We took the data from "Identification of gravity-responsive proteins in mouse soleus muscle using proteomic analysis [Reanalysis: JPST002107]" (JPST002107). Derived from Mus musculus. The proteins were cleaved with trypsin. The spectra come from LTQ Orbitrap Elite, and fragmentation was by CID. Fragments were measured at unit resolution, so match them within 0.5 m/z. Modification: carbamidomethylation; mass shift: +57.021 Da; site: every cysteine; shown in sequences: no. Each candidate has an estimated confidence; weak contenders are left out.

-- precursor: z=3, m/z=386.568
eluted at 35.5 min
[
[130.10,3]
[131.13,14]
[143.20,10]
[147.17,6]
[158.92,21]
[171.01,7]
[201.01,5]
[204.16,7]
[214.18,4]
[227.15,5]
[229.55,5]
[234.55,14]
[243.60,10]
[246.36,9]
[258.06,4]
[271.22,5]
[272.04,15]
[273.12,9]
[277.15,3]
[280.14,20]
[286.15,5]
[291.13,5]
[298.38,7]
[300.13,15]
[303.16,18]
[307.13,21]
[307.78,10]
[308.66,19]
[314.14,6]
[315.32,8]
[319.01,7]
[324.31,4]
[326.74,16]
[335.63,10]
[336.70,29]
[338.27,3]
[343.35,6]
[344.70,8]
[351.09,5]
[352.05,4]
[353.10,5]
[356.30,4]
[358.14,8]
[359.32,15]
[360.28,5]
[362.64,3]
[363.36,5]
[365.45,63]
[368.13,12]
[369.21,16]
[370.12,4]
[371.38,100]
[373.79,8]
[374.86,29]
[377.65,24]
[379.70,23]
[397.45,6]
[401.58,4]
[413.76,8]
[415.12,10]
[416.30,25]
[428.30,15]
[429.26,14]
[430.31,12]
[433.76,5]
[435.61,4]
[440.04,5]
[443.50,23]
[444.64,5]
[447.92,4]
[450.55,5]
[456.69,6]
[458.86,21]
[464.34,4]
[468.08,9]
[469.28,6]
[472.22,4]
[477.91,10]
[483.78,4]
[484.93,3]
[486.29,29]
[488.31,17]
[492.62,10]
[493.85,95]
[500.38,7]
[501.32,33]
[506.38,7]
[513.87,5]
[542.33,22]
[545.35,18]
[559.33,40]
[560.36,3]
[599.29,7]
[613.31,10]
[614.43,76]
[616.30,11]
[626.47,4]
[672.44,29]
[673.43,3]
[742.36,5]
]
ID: [Acetyl]-LCVAGAKLKR (0.60) or TGRGLGLSIVGK (0.05)
The fragments do not clearly separate these candidates.
Precursor neutral mass: 1156.682 Da
Ion assignments for the first candidate: 272.04 b5++, 303.16 y2, 307.78 b6++, 336.70 y6++, 415.12 b3, 416.30 y3, 428.30 b8++, 486.29 b4, 614.43 b6, 672.44 y6, 673.43 y6 M+1, 742.36 b7